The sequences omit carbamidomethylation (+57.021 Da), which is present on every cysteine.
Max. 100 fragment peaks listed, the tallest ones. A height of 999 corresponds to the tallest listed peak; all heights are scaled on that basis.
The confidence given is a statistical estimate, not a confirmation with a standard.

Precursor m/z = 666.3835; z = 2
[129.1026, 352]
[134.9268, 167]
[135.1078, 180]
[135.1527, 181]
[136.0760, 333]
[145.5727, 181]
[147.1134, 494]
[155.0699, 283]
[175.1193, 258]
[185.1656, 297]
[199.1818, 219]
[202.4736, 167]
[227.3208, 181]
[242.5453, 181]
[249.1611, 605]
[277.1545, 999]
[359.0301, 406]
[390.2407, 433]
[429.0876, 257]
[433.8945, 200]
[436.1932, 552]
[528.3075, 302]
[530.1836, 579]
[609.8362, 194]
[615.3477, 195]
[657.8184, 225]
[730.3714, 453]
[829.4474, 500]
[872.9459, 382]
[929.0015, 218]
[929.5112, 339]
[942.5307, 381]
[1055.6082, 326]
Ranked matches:
1. LYLIVDKENPK, probability 99%
PTMs: none; Chemical formula: C62H102N14O18; Intensity explained: 51%; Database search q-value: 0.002; Neutral mass: 1330.752 Da
Interpreted peaks: y1-H2O at 129.1026 | imm(Y) at 136.0760 | y1 at 147.1134 | a2 at 249.1611 | b2 at 277.1545 | b3 at 390.2407 | y9++ at 528.3075 | y10++ at 609.8362 | y5 at 615.3477 | y6 at 730.3714 | y7 at 829.4474 | y8 at 942.5307 | y9 at 1055.6082

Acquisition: Protease used: trypsin. Precursors were fragmented using HCD; instrument: LTQ Orbitrap Elite.